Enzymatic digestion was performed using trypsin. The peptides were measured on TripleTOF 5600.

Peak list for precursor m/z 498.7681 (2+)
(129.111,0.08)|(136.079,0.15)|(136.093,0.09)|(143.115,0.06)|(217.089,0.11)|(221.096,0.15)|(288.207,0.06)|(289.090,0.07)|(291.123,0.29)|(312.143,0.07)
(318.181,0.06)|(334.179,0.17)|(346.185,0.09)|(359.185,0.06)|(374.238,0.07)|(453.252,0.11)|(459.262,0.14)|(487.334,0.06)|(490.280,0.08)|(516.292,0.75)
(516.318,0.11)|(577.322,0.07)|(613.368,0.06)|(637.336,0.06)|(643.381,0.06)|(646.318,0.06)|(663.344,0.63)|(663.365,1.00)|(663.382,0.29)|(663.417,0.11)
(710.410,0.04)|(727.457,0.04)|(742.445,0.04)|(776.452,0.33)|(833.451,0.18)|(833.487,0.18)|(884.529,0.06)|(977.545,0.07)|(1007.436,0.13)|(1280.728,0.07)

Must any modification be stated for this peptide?
The answer is no.

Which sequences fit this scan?
* YGIFGLGNR | 0.99

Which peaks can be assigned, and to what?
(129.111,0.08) ?|(136.079,0.15) a1|(136.093,0.09) ?|(143.115,0.06) ?|(217.089,0.11) ?|(221.096,0.15) b2|(288.207,0.06) ?|(289.090,0.07) ?|(291.123,0.29) ?|(312.143,0.07) ?
(318.181,0.06) int GIF|(334.179,0.17) b3|(346.185,0.09) y3|(359.185,0.06) ?|(374.238,0.07) ?|(453.252,0.11) ?|(459.262,0.14) y4|(487.334,0.06) ?|(490.280,0.08) ?|(516.292,0.75) y5
(516.318,0.11) ?|(577.322,0.07) ?|(613.368,0.06) ?|(637.336,0.06) ?|(643.381,0.06) ?|(646.318,0.06) y6-NH3|(663.344,0.63) ?|(663.365,1.00) y6|(663.382,0.29) ?|(663.417,0.11) ?
(710.410,0.04) ?|(727.457,0.04) ?|(742.445,0.04) ?|(776.452,0.33) y7|(833.451,0.18) y8|(833.487,0.18) ?|(884.529,0.06) ?|(977.545,0.07) ?|(1007.436,0.13) ?|(1280.728,0.07) ?

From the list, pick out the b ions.
b2 and b3.

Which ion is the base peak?
The ion at m/z 663.365 is y6, corresponding to the last 6 residues (FGLGNR), charge 1+.